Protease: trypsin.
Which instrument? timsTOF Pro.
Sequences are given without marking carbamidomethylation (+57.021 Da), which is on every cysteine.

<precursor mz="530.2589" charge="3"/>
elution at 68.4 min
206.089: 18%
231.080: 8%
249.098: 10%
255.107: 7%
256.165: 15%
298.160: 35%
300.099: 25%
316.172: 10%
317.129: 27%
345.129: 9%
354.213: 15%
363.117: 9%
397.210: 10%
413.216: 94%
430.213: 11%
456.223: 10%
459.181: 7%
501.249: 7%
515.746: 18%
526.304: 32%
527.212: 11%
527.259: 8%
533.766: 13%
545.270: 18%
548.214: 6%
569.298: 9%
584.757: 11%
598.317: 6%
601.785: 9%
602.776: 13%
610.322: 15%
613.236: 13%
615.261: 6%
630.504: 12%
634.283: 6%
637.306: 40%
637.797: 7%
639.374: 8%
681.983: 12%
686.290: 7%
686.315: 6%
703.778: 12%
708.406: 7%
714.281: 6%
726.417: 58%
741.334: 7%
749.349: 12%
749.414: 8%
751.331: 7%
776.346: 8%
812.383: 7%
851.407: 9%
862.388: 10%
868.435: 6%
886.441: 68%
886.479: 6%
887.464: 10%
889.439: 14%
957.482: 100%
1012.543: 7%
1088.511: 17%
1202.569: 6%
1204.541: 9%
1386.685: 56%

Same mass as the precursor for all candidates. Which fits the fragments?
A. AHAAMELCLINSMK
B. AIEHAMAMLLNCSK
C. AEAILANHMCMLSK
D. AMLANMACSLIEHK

(D)
Matched b and y ions per candidate: 0 for A, 0 for B, 2 for C and 13 for D.

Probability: 0.99
What each peak is: {"b3-H2O": 298.16, "b3": 316.17, "internal ANM": 317.13, "internal MAC": 363.12, "y3": 413.22, "internal MLAN": 430.21, "b5": 501.25, "y4": 526.30, "y10++": 601.79, "b6-NH3": 615.26, "y11++": 637.31, "y5": 639.37, "b7-NH3": 686.29, "y6-H2O": 708.41, "y6": 726.42, "y7-H2O": 868.44, "y7": 886.44, "y8": 957.48, "y9": 1088.51, "y10": 1202.57, "y12": 1386.69}